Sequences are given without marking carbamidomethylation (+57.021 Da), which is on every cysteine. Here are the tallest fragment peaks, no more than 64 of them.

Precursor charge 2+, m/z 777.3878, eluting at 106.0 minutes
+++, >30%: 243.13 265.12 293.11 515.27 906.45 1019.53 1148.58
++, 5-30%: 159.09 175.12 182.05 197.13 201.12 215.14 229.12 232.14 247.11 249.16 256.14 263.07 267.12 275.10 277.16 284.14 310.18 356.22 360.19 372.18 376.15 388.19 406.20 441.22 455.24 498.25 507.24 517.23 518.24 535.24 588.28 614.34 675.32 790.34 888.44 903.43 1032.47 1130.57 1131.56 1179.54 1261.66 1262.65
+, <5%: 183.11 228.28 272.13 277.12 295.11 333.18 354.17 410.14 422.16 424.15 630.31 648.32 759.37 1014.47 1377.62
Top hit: EYLEIEYVPWGR
Certainty: 99%
Calculated mass: 1552.7562 Da
Error: +3.1 ppm
Share of listed intensity explained: 72%
Bond coverage: 8 of 11
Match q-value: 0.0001
Protein: GILT-like protein 1 (A0A8R2AFX7)
Protein positions: 76-87
Neutral mass: 1552.761 Da
Explained peaks: 515.27 = y4 | 906.45 = y7 | 265.12 = a2 | 1019.53 = y8 | 293.11 = b2 | 1148.58 = y9 | 243.13 = internal-LE | 614.34 = y5 | 406.20 = b3 | 388.19 = b3-H2O | 498.25 = y4-NH3 | 1261.66 = y10 | 517.23 = b4-H2O | 535.24 = b4 | 175.12 = y1 | 275.10 = b2-H2O | 215.14 = internal-LE-CO | 888.44 = y7-H2O | 1130.57 = y9-H2O | 232.14 = y2 | 197.13 = internal-VP | 159.09 = immonium W | 249.16 = internal-YL-CO | 284.14 = internal-PW | 372.18 = internal-EIE | 256.14 = internal-PW-CO | 1131.56 = y9-NH3 | 360.19 = internal-YVP | 277.16 = internal-YL | 356.22 = internal-LEI | 648.32 = b5 | 354.17 = internal-EIE-H2O
Apparently also in the isolation window: LDM[Oxidation]FELDSFMYK (2+), giving 229.12 = b2 | 310.18 = y2 | 376.15 = b3 | 441.22 = y3 | 588.28 = y4 | 675.32 = y5 | 790.34 = y6 | 903.43 = y7 | 1032.47 = y8 | 1179.54 = y9

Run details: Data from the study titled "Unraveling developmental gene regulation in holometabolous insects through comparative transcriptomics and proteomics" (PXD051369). The sample analysed here came from Bombyx mori. Experimental condition: material: whole animal; time: pupa, day 3 post-pupation; stage: pupa. Enzyme: trypsin. Measured on Orbitrap Exploris 480 (HCD).